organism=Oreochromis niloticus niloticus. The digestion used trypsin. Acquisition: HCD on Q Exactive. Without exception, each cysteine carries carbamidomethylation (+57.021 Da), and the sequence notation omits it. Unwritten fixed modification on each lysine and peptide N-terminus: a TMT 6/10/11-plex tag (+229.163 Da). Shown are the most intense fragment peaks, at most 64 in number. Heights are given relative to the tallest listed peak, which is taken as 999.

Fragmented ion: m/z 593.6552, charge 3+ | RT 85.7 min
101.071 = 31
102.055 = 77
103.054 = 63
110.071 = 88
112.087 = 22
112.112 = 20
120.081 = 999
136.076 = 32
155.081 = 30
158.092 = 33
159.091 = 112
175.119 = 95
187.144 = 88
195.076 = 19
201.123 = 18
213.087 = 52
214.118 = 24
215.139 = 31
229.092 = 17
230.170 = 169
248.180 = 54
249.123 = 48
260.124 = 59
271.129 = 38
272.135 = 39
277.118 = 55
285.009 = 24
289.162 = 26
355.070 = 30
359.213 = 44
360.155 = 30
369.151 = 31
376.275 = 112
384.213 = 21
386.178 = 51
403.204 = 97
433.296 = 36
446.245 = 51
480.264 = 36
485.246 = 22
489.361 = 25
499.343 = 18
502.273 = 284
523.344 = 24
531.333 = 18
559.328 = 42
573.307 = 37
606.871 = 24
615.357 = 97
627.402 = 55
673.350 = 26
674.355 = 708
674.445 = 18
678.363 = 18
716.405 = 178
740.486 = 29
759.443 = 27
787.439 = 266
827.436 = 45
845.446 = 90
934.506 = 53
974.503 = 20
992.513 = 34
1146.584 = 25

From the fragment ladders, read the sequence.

Precursor m/z 593.6552, charge 3+, neutral mass 1777.944 Da.

y-ion series, C-terminus onward, starting at 19.018 (water plus a proton):
y1 175.119: +156.101 = R
y2 289.162: +114.043 = N
y3 403.204: +114.042 = N
y4 502.273: +99.069 = V
y5 615.357: +113.084 = L/I
y6 716.405: +101.048 = T
y7 845.446: +129.041 = E
y8 992.513: +147.067 = F
Remaining mass between the last y ion and MH+: 786.44 = an unread stretch

The b series goes from the N-terminus, and its starting value is a proton (1.007):
b1 359.213: +358.206 = E with the terminal +229.16
b2 446.245: +87.032 = S
b3 559.328: +113.083 = L/I
b4 674.355: +115.027 = D
b5 787.439: +113.084 = L/I
b6 934.506: +147.067 = F

Peptide match ESLDIFETIVNNR; calc. mass 1777.941 Da. The ladders do not distinguish L from I.

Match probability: 0.99
Peak labels:
| m/z | ion |
|---|---|
| 175.119 | y1 |
| 289.162 | y2 |
| 403.204 | y3 |
| 502.273 | y4 |
| 615.357 | y5 |
| 716.405 | y6 |
| 845.446 | y7 |
| 992.513 | y8 |
| 359.213 | b1 |
| 446.245 | b2 |
| 559.328 | b3 |
| 674.355 | b4 |
| 787.439 | b5 |
| 934.506 | b6 |
| 158.092 | y1-NH3 |
| 272.135 | y2-NH3 |
| 386.178 | y3-NH3 |
| 485.246 | y4-NH3 |
| 827.436 | y7-H2O |
| 974.503 | y8-H2O |
| 1146.584 | b8-H2O |
| 531.333 | a3 |
| 759.443 | a5 |
| 187.144 | int TI-CO |
| 201.123 | int SL |
| 214.118 | int VN |
| 215.139 | int TI |
| 229.092 | int NN |
| 249.123 | int FE-CO |
| 277.118 | int FE |
| 102.055 | imm E |
| 112.087 | imm R-NH3 |
| 120.081 | imm F |
| 230.170 | whole tag |